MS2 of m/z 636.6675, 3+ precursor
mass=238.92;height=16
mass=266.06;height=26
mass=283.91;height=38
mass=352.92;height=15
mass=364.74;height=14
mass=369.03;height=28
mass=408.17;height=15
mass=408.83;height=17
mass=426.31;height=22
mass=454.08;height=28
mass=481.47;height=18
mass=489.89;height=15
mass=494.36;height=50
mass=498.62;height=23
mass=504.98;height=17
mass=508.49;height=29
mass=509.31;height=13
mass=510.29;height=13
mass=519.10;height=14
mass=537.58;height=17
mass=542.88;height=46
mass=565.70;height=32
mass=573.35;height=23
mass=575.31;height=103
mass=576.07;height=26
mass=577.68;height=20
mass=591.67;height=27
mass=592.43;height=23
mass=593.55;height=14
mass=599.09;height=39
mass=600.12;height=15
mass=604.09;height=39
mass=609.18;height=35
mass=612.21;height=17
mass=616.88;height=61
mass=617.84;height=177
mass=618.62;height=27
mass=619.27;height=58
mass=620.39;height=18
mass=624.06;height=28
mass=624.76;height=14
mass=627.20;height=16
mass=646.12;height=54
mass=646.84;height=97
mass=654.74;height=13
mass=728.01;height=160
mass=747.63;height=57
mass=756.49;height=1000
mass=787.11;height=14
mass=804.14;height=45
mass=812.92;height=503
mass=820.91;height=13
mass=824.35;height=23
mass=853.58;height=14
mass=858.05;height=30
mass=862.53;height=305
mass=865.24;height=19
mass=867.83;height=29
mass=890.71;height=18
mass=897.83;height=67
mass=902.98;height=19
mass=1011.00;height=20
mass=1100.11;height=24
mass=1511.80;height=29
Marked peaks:
617.84  y11(2+)
728.01  y13(2+)
756.49  y14(2+)
812.92  y15(2+)
862.53  y16(2+)
575.31  y16(3+)
897.83  y17(2+)
283.91  b3
454.08  b5
Candidate peptides:
#1 IAVIGYGSQGHAHSQNLR (99%)
Mods: none; Mass error: +2.3 ppm; Protein match: Ketol-acid reductoisomerase (NADP(+)) (ilvC, A0A2T5IKW6); Protein's organism: Trichococcus patagoniensis

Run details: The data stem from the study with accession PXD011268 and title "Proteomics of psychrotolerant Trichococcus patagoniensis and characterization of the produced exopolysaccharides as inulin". The sample originates from Trichococcus patagoniensis. Conditions of this sample: strain: DSM 18806T; material: cells; treatment: growth at 0 °C; extract: French press lysate, in-gel tryptic digest; fraction: gel slice c. Protein cleavage by trypsin. Acquisition details: instrument LTQ Orbitrap, fragmentation CID. MS2 resolution: low (0.5 m/z tolerance).